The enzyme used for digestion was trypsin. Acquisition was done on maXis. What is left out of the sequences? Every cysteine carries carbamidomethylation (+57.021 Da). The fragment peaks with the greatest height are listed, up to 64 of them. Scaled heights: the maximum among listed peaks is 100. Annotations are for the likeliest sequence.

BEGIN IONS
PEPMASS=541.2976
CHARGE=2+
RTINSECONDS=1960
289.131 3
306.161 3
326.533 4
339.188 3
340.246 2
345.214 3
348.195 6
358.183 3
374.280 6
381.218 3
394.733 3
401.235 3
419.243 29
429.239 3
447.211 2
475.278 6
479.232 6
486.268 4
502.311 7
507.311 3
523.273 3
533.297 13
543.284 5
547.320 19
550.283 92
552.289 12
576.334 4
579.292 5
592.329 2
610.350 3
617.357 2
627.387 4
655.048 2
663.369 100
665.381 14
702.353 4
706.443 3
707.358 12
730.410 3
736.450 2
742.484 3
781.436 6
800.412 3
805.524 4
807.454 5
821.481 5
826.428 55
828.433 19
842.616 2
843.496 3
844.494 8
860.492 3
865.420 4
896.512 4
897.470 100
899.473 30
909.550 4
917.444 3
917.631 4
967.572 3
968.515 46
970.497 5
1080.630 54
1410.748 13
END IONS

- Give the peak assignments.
  - y2-NH3, 289.131
- y2, 306.161
- AYL internal, 348.195
- y3-H2O, 401.235
- y3, 419.243
- AYLM internal, 479.232
- y4, 550.283
- y5, 663.369
- y6, 826.428
- y7, 897.470
- y8, 968.515

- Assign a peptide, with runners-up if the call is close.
  LAAYLMLMR
Match confidence: 0.99

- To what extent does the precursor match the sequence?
  Calc. m/z 541.2985, error -1.6 ppm.

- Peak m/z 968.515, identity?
  Ion: y8. m/z: 968.515. Corresponds to the last 8 residues (AAYLMLMR), charge 1+.

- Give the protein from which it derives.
  Apolipoprotein B-100 (APOB, P04114), residues 559 to 567.